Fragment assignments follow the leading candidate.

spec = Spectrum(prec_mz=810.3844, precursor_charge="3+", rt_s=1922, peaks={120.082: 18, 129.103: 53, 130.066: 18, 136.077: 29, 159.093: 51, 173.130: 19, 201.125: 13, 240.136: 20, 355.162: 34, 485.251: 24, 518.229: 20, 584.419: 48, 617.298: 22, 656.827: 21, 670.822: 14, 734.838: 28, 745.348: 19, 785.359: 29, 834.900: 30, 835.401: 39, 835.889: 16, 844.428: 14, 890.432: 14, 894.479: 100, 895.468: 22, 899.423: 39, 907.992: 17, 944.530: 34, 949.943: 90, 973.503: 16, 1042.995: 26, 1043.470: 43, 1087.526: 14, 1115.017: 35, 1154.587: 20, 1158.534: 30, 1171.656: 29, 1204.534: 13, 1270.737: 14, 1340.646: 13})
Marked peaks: 120.082 is immonium F; 136.077 is immonium Y; 159.093 is immonium W; 173.130 is a2; 201.125 is b2; 240.136 is b3-H2O; 485.251 is y3; 734.838 is y11 2+; 785.359 is y12 2+; 834.900 is y13 2+; 835.401 is y13 2+ isotope; 890.432 is y14-H2O 2+; 899.423 is y14 2+; 949.943 is y15 2+; 1042.995 is y16 2+; 1115.017 is y18 2+; 1158.534 is y19 2+
Putative IDs:
1. LSGSWTEVTPQDRGWEDFYR 90%
Modifications: none
Chemical formula: C109H153N29O35
Calculated monoisotopic mass: 2428.1084 Da
Precursor mass error: +9.5 ppm
Intensity explained: 47%
Cleavages seen: 9 of 19
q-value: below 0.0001
Source protein: nitrate reductase (quinone) (DEACI_1355, A0A8S0WF62)
Position in protein: 21-40
Organism: Acididesulfobacillus acetoxydans
Probable co-eluting peptide: FKNKEQDYTWIPAADYVQVMNDPVLKK (4+, m/z 810.92): 584.419 is y5; 944.530 is y8; 1171.656 is y10; 1270.737 is y11; 1340.646 is b10

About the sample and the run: Sample origin: Acididesulfobacillus acetoxydans. Recorded for this sample: strain: DSM 29876; material: cells; medium: anoxic basal medium with glycerol and yeast extract; time: mid-exponential phase; treatment: nitrate as electron acceptor (20 mM nitrate). Proteolysis: trypsin. Tandem mass spectra were obtained on Orbitrap Exploris 480 by means of HCD fragmentation.